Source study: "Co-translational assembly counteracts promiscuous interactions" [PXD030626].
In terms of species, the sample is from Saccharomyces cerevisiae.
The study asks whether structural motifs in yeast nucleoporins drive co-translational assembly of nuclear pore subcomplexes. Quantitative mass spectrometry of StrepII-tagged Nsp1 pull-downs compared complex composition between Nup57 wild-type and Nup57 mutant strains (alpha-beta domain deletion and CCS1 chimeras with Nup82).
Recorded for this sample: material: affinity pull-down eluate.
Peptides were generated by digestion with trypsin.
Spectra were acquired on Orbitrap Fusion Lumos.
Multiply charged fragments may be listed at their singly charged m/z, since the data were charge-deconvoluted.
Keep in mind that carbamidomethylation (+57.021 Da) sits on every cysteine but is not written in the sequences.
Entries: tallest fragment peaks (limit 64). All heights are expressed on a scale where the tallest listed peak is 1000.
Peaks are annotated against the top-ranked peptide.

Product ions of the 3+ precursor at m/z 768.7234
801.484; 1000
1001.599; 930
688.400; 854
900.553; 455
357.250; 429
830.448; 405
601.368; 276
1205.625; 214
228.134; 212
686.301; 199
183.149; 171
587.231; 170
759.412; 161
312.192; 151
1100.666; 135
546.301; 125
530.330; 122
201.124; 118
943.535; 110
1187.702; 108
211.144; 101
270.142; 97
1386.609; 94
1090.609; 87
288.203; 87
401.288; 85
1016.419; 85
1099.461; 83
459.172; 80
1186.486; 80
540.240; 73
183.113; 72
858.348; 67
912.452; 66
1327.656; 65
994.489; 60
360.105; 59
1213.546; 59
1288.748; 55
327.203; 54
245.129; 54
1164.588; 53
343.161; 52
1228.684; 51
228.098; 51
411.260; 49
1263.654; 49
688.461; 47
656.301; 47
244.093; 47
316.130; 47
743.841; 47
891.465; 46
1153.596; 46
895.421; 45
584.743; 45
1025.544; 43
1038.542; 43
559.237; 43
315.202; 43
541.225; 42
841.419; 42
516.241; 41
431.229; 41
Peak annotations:
y2 288.203
y3 401.288
y4 530.330
y5 601.368
y6 688.400
y7 801.484
y8 900.553
y9 1001.599
y10 1100.666
y11 1187.702
y12 1288.748
b2 228.134
b3 343.161
b5 587.231
b6 686.301
b8 858.348
b10 1016.419
b11-H2O 1099.461
b12-H2O 1186.486
b14-H2O 1386.609
a5 559.237
int(VT-H2O) 183.113
int(VT) 201.124
int(QD) 244.093
int(DDE) 360.105
int(DDEV) 459.172
Suggested sequence: VQDDEVGDGTTSVTVLSAELLR
Match probability: 99%
Modified residues: none
Share of listed intensity explained: 62%
Bonds covered: 16 of 21
From protein: T-complex protein 1 subunit beta (CCT2, P39076)
Residues the ladder does not order: V1-Q2, D4-E5, G7-D8, G9-T10, L21-R22